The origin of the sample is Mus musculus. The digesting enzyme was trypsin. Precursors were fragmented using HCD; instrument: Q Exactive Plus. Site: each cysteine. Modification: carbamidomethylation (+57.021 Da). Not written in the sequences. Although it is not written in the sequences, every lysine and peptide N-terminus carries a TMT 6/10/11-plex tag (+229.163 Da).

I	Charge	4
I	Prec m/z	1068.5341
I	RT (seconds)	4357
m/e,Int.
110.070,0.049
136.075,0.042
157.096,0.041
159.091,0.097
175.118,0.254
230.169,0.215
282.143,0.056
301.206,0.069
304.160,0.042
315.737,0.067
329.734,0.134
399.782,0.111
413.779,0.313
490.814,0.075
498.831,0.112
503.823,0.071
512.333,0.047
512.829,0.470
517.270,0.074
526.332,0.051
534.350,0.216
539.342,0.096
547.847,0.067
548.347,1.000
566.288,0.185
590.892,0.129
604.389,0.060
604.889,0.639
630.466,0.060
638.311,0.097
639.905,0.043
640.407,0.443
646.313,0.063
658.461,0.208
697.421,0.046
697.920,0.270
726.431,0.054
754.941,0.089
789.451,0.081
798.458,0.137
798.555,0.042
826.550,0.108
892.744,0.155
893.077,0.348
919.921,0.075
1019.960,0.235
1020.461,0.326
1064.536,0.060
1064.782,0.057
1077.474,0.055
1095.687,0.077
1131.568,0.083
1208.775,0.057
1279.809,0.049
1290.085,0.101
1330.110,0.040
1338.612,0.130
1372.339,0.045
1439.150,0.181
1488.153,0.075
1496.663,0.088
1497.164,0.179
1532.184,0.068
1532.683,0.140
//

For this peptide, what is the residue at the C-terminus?
Arginine (R)

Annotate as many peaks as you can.
y1 at 175.118, y2 at 304.160, y4 at 517.270, y5 at 646.313, y9 at 1131.568, y9++ at 566.288, y14++ at 919.921, y16++ at 1019.960, y17++ at 1077.474, y21++ at 1290.085, y22++ at 1338.612, y22+++ at 892.744, y25++ at 1439.150, y26++ at 1496.663, y27++ at 1532.184, b1 at 301.206, b2 at 658.461, b2++ at 329.734, b4 at 826.550, b4++ at 413.779, b6++ at 512.829, b7 at 1095.687, b7++ at 548.347, b8 at 1208.775, b8++ at 604.889, b9 at 1279.809, b9++ at 640.407, b10++ at 697.920, b11++ at 726.431, b12++ at 754.941, b13++ at 798.458, y22-NH3++ at 1330.110, y26-NH3++ at 1488.153, b6-H2O++ at 503.823, b7-H2O++ at 539.342, b13-H2O++ at 789.451, a2 at 630.466, a4 at 798.555, internal SPP at 282.143, internal PPSLQD at 638.311, Y immonium at 136.075, W immonium at 159.091, cleaved tag at 230.169, y22+++ iso1 at 893.077, y16++ iso1 at 1020.461, y26++ iso1 at 1497.164, y27++ iso1 at 1532.683

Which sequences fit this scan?
AKPAPTALAN(+0.98)GGSPPSLQDAEWYWGDISREEVNER
Confidence: 99%

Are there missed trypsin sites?
missed=1; after R29.